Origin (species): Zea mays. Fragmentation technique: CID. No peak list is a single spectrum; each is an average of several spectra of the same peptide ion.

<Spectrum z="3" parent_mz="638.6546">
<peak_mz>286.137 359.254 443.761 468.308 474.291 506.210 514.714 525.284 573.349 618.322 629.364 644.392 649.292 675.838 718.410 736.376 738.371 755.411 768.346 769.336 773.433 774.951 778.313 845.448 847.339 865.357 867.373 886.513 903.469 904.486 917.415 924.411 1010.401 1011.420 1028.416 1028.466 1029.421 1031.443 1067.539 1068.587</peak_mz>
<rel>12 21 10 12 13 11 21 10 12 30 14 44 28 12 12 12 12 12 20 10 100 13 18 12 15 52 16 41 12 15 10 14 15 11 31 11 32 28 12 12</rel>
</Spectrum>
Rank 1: GPHEDLESYLEAVDVLK - 99%
Modified residues: none
Fragment matches: internal AVD = 286.137, y3 = 359.254, y8^2 = 443.761, y4 = 474.291, b9^2 = 514.714, y9^2 = 525.284, y5 = 573.349, y6 = 644.392, b6 = 649.292, y13-H2O^2 = 738.371, y7-H2O = 755.411, b14-H2O^2 = 769.336, y7 = 773.433, b7 = 778.313, b8-H2O = 847.339, b8 = 865.357, y8 = 886.513, b9-H2O = 1010.401, b9-H2O iso1 = 1011.420, b9 = 1028.416, b9 iso1 = 1029.421